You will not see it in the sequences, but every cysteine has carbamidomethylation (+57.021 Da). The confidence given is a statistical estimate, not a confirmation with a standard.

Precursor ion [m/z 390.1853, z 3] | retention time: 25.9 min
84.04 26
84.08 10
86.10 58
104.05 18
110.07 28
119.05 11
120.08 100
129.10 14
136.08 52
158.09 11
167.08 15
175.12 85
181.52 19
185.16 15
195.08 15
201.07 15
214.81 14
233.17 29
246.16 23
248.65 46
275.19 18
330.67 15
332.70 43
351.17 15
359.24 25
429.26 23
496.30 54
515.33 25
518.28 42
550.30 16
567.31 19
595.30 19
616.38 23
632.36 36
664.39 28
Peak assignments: 175.12 y1 | 246.16 y2 | 359.24 y3 | 496.30 y4 | 248.65 y4^2+ | 664.39 y6 | 332.70 y6^2+ | 158.09 y1-NH3 | 84.04 imm(E-H2O) | 86.10 imm(L/I) | 104.05 imm(M) | 110.07 imm(H)
Putative IDs:
1) EEMDPAHIAR [99%]
PTMs: none
Calculated mass: 1167.5343 Da
Error: -0.2 ppm
Share of listed intensity explained: 44%
Bond coverage: 5 of 9
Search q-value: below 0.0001
Source protein: Anonymous antigen-1, putative (TGME49_312630, S8ERI9)
Taxon: Toxoplasma gondii
Observed mass: 1167.534 Da
Stretches of unproven order: E1-D4, P5-A6

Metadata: The biological material was derived from Toxoplasma gondii ME49. Sample details: strain: ME49; extract: in-gel tryptic digest. Digestion enzyme: trypsin. Tandem mass spectra were obtained on Orbitrap Eclipse.